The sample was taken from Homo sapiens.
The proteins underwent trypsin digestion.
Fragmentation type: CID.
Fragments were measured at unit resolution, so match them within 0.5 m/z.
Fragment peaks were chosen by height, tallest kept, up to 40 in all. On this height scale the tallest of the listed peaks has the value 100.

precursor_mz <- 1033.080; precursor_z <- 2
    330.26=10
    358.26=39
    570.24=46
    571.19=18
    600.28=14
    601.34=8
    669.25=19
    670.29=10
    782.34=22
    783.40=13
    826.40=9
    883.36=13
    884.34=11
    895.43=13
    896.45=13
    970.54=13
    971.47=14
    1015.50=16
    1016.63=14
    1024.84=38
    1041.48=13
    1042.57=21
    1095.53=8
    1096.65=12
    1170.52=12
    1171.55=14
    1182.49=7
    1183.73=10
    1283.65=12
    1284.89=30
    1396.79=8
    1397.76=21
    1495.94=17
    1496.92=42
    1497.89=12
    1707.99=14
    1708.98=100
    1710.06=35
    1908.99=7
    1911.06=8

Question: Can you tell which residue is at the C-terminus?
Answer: Arginine, R.

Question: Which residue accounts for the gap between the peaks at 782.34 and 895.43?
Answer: The observed gap, 113.09, agrees with the residue mass of leucine or isoleucine (L/I), 113.08.

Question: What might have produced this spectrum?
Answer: (+229.16)-QPDVILEASGPEAIQIR
Est. probability: 0.99
Alternative assignments: nothing close

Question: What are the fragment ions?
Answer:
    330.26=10 [a1]
    358.26=39 [b1]
    570.24=46 [b3]
    571.19=18 [b3 13C]
    600.28=14 [y5]
    601.34=8 [?]
    669.25=19 [b4]
    670.29=10 [b4 13C]
    782.34=22 [b5]
    783.40=13 [b5 13C]
    826.40=9 [y7]
    883.36=13 [y8]
    884.34=11 [?]
    895.43=13 [b6]
    896.45=13 [?]
    970.54=13 [y9]
    971.47=14 [?]
    1015.50=16 [?]
    1016.63=14 [?]
    1024.84=38 [precursor-NH3^2]
    1041.48=13 [y10]
    1042.57=21 [?]
    1095.53=8 [b8]
    1096.65=12 [?]
    1170.52=12 [y11]
    1171.55=14 [?]
    1182.49=7 [b9]
    1183.73=10 [?]
    1283.65=12 [y12]
    1284.89=30 [?]
    1396.79=8 [y13]
    1397.76=21 [?]
    1495.94=17 [y14]
    1496.92=42 [?]
    1497.89=12 [?]
    1707.99=14 [y16]
    1708.98=100 [?]
    1710.06=35 [?]
    1908.99=7 [?]
    1911.06=8 [?]